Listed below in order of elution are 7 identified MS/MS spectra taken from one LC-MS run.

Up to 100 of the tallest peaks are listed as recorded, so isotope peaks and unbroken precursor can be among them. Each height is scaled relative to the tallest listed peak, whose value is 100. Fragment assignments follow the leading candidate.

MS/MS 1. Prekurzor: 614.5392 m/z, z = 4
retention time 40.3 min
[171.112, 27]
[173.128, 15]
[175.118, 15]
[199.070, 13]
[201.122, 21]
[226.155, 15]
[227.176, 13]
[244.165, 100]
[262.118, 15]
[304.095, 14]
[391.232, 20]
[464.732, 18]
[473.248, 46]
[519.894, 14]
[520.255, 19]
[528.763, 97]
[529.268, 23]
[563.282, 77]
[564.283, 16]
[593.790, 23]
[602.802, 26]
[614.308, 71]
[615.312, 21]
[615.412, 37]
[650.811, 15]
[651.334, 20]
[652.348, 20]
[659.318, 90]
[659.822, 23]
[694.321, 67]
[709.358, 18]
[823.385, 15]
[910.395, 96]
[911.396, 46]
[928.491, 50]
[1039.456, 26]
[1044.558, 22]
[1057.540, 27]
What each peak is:
y2-H2O+	226.16
y2+	244.17
internal-FN	262.12
internal-MGD	304.10
y3+	391.23
b8++	464.73
b9-NH3++	520.26
b9++	528.76
b9++ isotope	529.27
y5+	563.28
y5+ isotope	564.28
b10-NH3++	593.79
b11-NH3++	650.81
b11++	659.32
b11++ isotope	659.82
y6+	694.32
y8+	910.40
y8+ isotope	911.40
Peptide call: KTERPMNAQFNVESEMGDFPK
Chance of being right: 0.90
Elemental formula: C105H163N29O35S2; Calculated monoisotopic mass: 2454.1308 Da; Precursor error: -1.3 ppm; Backbone bonds with an ion: 8 of 20; Protein match: ATP-dependent helicase NAM7 (NAM7, P30771); Species: Saccharomyces cerevisiae; Observed mass: 2454.128 Da

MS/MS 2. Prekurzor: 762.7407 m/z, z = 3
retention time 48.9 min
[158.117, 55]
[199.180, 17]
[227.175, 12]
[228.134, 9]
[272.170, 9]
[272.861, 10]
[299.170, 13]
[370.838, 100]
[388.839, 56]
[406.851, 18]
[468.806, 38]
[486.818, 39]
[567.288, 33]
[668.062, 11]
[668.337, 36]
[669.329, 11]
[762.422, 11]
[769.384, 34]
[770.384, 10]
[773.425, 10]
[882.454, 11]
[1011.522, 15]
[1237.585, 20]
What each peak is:
a2+	199.18
b2+	227.18
y5+	567.29
y6+	668.34
y7+	769.38
y7+ isotope	770.38
Peptide call: LLNEAQGHIVSLELTTGATYR
Chance of being right: 0.90
Elemental formula: C100H164N28O33; Calculated monoisotopic mass: 2285.2016 Da; Precursor error: -0.6 ppm; Backbone bonds with an ion: 4 of 20; Protein match: Small nuclear ribonucleoprotein Sm D3 (SMD3, P43321); Species: Saccharomyces cerevisiae; Observed mass: 2285.200 Da

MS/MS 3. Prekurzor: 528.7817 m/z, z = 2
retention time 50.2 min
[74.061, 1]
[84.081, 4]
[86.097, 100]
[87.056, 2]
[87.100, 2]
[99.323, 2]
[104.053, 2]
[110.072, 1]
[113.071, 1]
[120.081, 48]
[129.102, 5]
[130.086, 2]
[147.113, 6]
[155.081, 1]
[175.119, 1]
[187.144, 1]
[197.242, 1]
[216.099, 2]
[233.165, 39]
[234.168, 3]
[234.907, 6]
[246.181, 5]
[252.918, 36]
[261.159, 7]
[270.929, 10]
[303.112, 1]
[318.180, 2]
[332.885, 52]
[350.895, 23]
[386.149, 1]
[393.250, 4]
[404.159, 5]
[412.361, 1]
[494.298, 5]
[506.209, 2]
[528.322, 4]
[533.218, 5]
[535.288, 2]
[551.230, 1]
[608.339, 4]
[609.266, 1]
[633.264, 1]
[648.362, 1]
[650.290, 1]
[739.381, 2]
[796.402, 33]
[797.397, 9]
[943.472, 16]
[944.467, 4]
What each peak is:
imm(T)	74.06
imm(K-NH3)	84.08
imm(L/I)	86.10
imm(N)	87.06
imm(L/I) isotope	87.10
imm(M)	104.05
imm(F)	120.08
y1-H2O+	129.10
y1-NH3+	130.09
y1+	147.11
internal-NT	216.10
a2+	233.17
a2+ isotope	234.17
y2+	246.18
b2+	261.16
internal-GMN	303.11
b3+	318.18
y3+	393.25
internal-GMNT	404.16
y4+	494.30
y5+	608.34
y6+	739.38
y7+	796.40
y8+	943.47
y8+ isotope	944.47
Peptide call: IFGMNTFVK
Chance of being right: 0.99
Elemental formula: C50H77N11O12S; Calculated monoisotopic mass: 1055.5474 Da; Precursor error: +1.4 ppm; Backbone bonds with an ion: 8 of 8; Protein match: Protein STU2 (STU2, P46675); Species: Saccharomyces cerevisiae; Observed mass: 1055.549 Da

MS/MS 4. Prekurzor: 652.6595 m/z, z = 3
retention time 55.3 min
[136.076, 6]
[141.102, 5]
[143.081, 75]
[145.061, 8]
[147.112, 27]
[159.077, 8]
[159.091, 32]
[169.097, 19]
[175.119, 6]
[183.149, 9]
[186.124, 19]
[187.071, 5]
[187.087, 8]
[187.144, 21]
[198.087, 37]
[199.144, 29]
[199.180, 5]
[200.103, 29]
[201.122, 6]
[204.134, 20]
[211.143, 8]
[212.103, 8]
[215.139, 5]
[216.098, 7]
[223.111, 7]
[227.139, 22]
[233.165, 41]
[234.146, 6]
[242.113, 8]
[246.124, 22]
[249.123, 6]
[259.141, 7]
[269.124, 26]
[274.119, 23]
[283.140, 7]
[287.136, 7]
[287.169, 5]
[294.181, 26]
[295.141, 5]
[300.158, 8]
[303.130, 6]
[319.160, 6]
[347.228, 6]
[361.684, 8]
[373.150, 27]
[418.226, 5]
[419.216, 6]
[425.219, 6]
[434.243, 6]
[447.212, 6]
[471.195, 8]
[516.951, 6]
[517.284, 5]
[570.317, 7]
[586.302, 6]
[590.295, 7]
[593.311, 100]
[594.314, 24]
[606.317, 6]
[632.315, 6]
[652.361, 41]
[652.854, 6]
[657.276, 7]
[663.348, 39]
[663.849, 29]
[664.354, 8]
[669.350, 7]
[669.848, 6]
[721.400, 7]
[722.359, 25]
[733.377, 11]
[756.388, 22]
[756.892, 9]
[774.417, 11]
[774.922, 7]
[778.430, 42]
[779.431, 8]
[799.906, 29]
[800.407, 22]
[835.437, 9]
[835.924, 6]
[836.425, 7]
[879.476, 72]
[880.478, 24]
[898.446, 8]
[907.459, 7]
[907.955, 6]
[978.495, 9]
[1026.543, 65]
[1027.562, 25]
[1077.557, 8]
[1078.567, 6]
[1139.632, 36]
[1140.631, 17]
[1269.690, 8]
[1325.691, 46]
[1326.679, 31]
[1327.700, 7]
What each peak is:
internal-PA-CO	141.10
b2+	143.08
internal-GS	145.06
y1+	147.11
internal-SA	159.08
imm(W)	159.09
internal-PA	169.10
internal-GK	186.12
internal-GE	187.07
internal-AGS-H2O	198.09
b3+	200.10
internal-AGS	216.10
internal-SW-CO	246.12
internal-FT	249.12
a4+	259.14
b4-H2O+	269.12
internal-SW	274.12
b4+	287.14
internal-TGK	287.17
y2+	294.18
internal-GEL	300.16
internal-GSAS	303.13
internal-WGE	373.15
y3+	425.22
internal-FTGK	434.24
y10++	570.32
y5+	593.31
y5+ isotope	594.31
y12++	663.35
y12++ isotope	663.85
y12++ 2nd isotope	664.35
y6+	721.40
y13++	756.39
y13++ isotope	756.89
y7+	778.43
y7+ isotope	779.43
y14++	799.91
y14++ isotope	800.41
y8+	879.48
y8+ isotope	880.48
y17-H2O++	898.45
y17++	907.46
y17++ isotope	907.96
y9+	1026.54
y10+	1139.63
y10+ isotope	1140.63
y12+	1325.69
Peptide call: AAGSASWGELFTGKPAMFK
Chance of being right: 0.99
Elemental formula: C90H134N22O25S; Calculated monoisotopic mass: 1954.9611 Da; Precursor error: -2.3 ppm; Backbone bonds with an ion: 15 of 18; Protein match: Low-affinity glucose transporter HXT3 (HXT3, P32466); Species: Saccharomyces cerevisiae; Observed mass: 1954.957 Da

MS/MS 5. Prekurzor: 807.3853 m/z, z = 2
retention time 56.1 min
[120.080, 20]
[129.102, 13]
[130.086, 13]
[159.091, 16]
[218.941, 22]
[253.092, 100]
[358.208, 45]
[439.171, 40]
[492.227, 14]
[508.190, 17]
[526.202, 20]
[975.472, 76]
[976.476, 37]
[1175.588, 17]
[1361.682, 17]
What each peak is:
y1-H2O+	129.10
y1-NH3+	130.09
imm(W)	159.09
b2+	253.09
b3+	439.17
y4+	492.23
b4-H2O+	508.19
b4+	526.20
y8+	975.47
y8+ isotope	976.48
y10+	1175.59
Peptide call: DHWSIPSWIDTEK
Chance of being right: 0.90
Elemental formula: C74H104N18O23; Calculated monoisotopic mass: 1612.7522 Da; Precursor error: +2.4 ppm; Backbone bonds with an ion: 5 of 12; Protein match: Probable mannosyltransferase KTR3 (KTR3, P38130); Species: Saccharomyces cerevisiae; Observed mass: 1612.756 Da

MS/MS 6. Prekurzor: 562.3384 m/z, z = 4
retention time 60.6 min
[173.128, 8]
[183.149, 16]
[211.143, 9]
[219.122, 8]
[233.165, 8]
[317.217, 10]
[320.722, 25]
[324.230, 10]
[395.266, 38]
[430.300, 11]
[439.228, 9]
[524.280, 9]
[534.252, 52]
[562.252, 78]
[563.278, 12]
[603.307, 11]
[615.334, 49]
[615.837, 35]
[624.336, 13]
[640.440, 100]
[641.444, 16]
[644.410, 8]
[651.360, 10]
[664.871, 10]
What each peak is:
internal-LP-CO	183.15
internal-LP	211.14
y3+	317.22
y6++	320.72
internal-LPI	324.23
internal-PILA	395.27
y4+	430.30
b8++	439.23
b10++	524.28
b12-H2O++	615.33
b12-H2O++ isotope	615.84
b12++	624.34
y6+	640.44
y6+ isotope	641.44
b6+	651.36
b13-H2O++	664.87
Peptide call: KANVTHPELGVTVFLPILAVK
Chance of being right: 0.90
Elemental formula: C106H176N26O27; Calculated monoisotopic mass: 2245.3198 Da; Precursor error: +2.1 ppm; Backbone bonds with an ion: 7 of 20; Protein match: Ribosome biogenesis protein NSA2 (NSA2, P40078); Species: Saccharomyces cerevisiae; Observed mass: 2245.324 Da

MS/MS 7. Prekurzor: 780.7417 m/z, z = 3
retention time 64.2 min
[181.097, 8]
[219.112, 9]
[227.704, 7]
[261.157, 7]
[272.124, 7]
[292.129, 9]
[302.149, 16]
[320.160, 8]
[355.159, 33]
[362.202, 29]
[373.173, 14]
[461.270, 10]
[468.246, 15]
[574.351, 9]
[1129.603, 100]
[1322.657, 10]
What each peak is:
y2+	261.16
b2+	292.13
y3+	362.20
y4+	461.27
y5+	574.35
y11+	1322.66
Peptide call: YQLSQTLLAYDNNIELVTNK
Chance of being right: 0.90
Elemental formula: C104H166N26O35; Calculated monoisotopic mass: 2339.2009 Da; Precursor error: +1.0 ppm; Backbone bonds with an ion: 6 of 19; Protein match: RQC trigger complex subunit CUE3 (CUE3, P53137); Species: Saccharomyces cerevisiae; Observed mass: 2339.203 Da

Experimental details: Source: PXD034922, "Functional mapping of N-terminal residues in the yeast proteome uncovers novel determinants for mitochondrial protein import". Derived from Saccharomyces cerevisiae. Experimental condition: strain: BY4741; material: cells; genotype: ARD1-protein A tagged; treatment: bait Ard1p (NatA); extract: IgG affinity purification of translating ribosomes (sel-TRAP). The protease here was trypsin. Recorded with HCD fragmentation (instrument: Q Exactive).